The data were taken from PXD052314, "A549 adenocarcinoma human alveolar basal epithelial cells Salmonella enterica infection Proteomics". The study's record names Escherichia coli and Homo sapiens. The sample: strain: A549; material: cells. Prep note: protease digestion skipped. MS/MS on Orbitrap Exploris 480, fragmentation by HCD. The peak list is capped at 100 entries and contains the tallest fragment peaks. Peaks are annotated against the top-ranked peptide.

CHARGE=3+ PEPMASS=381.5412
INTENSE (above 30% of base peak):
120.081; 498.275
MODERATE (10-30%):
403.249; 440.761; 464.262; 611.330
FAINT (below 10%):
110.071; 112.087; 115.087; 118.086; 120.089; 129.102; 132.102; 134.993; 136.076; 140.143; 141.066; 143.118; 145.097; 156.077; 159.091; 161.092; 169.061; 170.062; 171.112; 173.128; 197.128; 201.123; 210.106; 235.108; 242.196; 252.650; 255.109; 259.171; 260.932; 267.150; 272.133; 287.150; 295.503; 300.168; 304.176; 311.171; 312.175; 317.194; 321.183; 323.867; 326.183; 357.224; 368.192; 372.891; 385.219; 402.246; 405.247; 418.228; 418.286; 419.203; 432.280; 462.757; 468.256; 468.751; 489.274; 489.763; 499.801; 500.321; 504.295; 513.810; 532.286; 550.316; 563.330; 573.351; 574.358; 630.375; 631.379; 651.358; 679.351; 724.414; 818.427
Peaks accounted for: 161.09 y2+; 317.19 y3+; 464.26 y4+; 611.33 y5+; 724.41 y6+; 440.76 y7++; 498.28 y8++; 419.20 b3+; 210.11 b3++; 532.29 b4+; 679.35 b5+; 300.17 y3-NH3+; 489.27 y8-H2O++; 489.76 y8-NH3++; 235.11 a2+; 504.30 a4+; 651.36 a5+; 272.13 internal DR; 304.18 internal FR; 385.22 internal DRI; 112.09 imm R-NH3; 120.08 imm F
Sequence: FDRIFFRAA (99%)
Mods: none; Elemental formula: C55H79N15O12; Explained intensity: 65%; Bond coverage: 7 of 8; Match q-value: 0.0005; Protein's organism: Homo sapiens; Measured neutral mass: 1141.602 Da